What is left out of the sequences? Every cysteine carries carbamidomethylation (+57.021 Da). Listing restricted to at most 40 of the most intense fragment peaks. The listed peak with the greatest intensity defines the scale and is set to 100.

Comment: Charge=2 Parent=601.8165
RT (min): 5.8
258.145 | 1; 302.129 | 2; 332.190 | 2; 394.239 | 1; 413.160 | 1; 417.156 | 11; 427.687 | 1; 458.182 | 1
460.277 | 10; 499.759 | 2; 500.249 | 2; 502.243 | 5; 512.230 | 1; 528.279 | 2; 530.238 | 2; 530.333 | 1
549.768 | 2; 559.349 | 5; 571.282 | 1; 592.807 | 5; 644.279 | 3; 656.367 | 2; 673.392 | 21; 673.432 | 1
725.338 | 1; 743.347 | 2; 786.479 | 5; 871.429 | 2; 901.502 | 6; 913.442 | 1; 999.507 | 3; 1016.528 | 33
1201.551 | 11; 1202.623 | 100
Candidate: SVDDINVKGQK
Posterior probability: 99%
Molecular formula: C50H87N15O19 | Matched intensity: 91% | Bond coverage: 7 of 10 | Observed mass: 1201.618 Da | Order not fixed by the main ion series: S1-V2, G9-K11
Peak labels:
258.145 | 1 [y2-NH3]; 302.129 | 2 [b3]; 332.190 | 2 [y3]; 394.239 | 1 [?]; 413.160 | 1 [?]; 417.156 | 11 [b4]; 427.687 | 1 [?]; 458.182 | 1 [DDIN internal]
460.277 | 10 [y4]; 499.759 | 2 [y9-H2O++]; 500.249 | 2 [y9-NH3++]; 502.243 | 5 [a5]; 512.230 | 1 [b5-H2O]; 528.279 | 2 [?]; 530.238 | 2 [b5]; 530.333 | 1 [?]
549.768 | 2 [?]; 559.349 | 5 [y5]; 571.282 | 1 [?]; 592.807 | 5 [p-H2O++]; 644.279 | 3 [b6]; 656.367 | 2 [y6-NH3]; 673.392 | 21 [y6]; 673.432 | 1 [?]
725.338 | 1 [b7-H2O]; 743.347 | 2 [b7]; 786.479 | 5 [y7]; 871.429 | 2 [b8]; 901.502 | 6 [y8]; 913.442 | 1 [?]; 999.507 | 3 [y9-NH3]; 1016.528 | 33 [y9]
1201.551 | 11 [?]; 1202.623 | 100 [p]

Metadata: The proteins were cleaved with trypsin.